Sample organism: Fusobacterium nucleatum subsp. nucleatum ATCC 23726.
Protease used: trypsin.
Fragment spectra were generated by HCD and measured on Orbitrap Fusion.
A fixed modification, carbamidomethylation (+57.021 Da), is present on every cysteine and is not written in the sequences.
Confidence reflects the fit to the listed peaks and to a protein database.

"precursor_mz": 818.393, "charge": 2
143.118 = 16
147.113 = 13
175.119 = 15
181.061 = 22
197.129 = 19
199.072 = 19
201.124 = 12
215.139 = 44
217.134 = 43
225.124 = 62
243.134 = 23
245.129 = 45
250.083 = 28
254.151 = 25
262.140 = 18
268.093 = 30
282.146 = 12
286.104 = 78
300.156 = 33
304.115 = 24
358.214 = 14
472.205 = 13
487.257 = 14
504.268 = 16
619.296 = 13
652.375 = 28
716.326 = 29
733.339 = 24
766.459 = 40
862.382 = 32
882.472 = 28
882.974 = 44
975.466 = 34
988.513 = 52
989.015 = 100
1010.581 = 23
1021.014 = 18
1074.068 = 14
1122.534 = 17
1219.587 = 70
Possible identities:
#1 ESSLPFIENDLEDK (99%)
PTMs: none; Chemical formula: C71H110N16O28; Calculated monoisotopic mass: 1634.7675 Da; Intensity explained: 36%; Bonds covered: 10 of 13; Species: Fusobacterium nucleatum; Precursor neutral mass: 1634.771 Da; Residues whose order the peaks leave open: E1-S3, L11-E12
Explained peaks:
143.118 = 16 "?"
147.113 = 13 "y1"
175.119 = 15 "?"
181.061 = 22 "?"
197.129 = 19 "?"
199.072 = 19 "b2-H2O"
201.124 = 12 "?"
215.139 = 44 "?"
217.134 = 43 "?"
225.124 = 62 "?"
243.134 = 23 "?"
245.129 = 45 "?"
250.083 = 28 "?"
254.151 = 25 "?"
262.140 = 18 "y2"
268.093 = 30 "?"
282.146 = 12 "?"
286.104 = 78 "b3-H2O"
300.156 = 33 "?"
304.115 = 24 "b3"
358.214 = 14 "internal-LPF"
472.205 = 13 "internal-IEND"
487.257 = 14 "internal-PFIE"
504.268 = 16 "y4"
619.296 = 13 "y5"
652.375 = 28 "?"
716.326 = 29 "internal-PFIEND"
733.339 = 24 "y6"
766.459 = 40 "?"
862.382 = 32 "y7"
882.472 = 28 "?"
882.974 = 44 "?"
975.466 = 34 "y8"
988.513 = 52 "?"
989.015 = 100 "?"
1010.581 = 23 "?"
1021.014 = 18 "?"
1074.068 = 14 "?"
1122.534 = 17 "y9"
1219.587 = 70 "y10"